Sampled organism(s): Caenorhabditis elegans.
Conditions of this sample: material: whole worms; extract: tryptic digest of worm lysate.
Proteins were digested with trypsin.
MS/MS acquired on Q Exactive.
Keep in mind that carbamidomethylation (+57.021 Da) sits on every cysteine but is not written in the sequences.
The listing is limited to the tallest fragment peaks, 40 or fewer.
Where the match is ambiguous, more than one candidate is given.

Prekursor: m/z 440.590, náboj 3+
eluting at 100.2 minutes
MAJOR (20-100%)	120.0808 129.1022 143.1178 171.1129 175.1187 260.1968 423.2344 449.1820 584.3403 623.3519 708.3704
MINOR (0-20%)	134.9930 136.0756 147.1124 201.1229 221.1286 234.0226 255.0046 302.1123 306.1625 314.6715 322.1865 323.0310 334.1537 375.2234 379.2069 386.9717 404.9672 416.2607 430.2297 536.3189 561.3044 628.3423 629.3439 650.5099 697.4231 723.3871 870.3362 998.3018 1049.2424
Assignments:
b2-H2O²⁺ 120.0808
y1 175.1187
y2 322.1865
y3 423.2344
y4 536.3189
b5 584.3403
y5 623.3519
b6 697.4231
Proposed sequence: KQVLDISITFR, fairly confident, 90%
Matched intensity: 30% | Cleavages seen: 6 of 10 | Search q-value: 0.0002 | Protein match: Hyaluronan/mRNA-binding protein domain-containing protein (vig-1, H2KYR1) | Protein positions: 310-320 | Protein's organism: Caenorhabditis elegans | Measured neutral mass: 1318.748 Da